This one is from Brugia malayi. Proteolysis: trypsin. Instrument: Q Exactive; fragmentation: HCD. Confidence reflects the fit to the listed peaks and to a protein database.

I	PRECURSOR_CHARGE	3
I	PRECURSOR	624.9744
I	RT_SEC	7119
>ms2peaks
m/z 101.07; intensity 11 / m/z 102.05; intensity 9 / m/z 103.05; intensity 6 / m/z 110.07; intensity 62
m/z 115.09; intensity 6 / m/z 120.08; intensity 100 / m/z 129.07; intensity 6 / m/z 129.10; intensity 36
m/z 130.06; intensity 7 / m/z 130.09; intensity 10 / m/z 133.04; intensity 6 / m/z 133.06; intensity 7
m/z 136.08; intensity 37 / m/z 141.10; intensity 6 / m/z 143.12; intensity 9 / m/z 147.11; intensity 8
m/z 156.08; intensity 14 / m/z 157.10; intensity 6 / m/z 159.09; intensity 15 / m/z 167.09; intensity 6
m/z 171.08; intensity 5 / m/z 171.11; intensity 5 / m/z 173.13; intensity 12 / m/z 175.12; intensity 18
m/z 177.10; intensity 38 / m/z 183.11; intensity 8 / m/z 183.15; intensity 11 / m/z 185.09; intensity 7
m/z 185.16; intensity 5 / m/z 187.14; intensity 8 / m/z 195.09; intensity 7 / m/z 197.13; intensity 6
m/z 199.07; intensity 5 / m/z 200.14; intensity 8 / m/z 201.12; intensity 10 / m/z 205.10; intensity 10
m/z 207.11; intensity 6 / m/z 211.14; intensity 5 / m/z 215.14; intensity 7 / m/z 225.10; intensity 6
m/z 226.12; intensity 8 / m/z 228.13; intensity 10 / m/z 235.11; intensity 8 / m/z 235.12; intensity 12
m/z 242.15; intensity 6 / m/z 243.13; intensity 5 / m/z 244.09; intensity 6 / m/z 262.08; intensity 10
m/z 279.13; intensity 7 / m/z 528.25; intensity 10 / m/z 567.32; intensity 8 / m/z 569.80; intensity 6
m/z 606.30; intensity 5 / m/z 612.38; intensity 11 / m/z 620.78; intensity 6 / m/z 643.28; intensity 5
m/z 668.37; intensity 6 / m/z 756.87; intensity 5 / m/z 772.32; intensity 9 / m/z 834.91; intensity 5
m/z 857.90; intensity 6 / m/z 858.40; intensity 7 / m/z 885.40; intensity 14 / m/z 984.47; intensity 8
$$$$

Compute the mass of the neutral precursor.
1871.901 Da, i.e. (m/z − 1.00728) × 3.

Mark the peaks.
- 175.12: y1
- 528.25: y4
- 643.28: y5
- 772.32: y6
- 885.40: y7
- 984.47: y8
- 606.30: y10^2
- 834.91: y14^2
- 205.10: b2
- 177.10: a2
- 101.07: immonium Q
- 102.05: immonium E
- 110.07: immonium H
- 120.08: immonium F

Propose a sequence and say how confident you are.
GFDQTINLVLEDSHER
Estimated probability: 99%

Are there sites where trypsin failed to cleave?
No missed cleavages.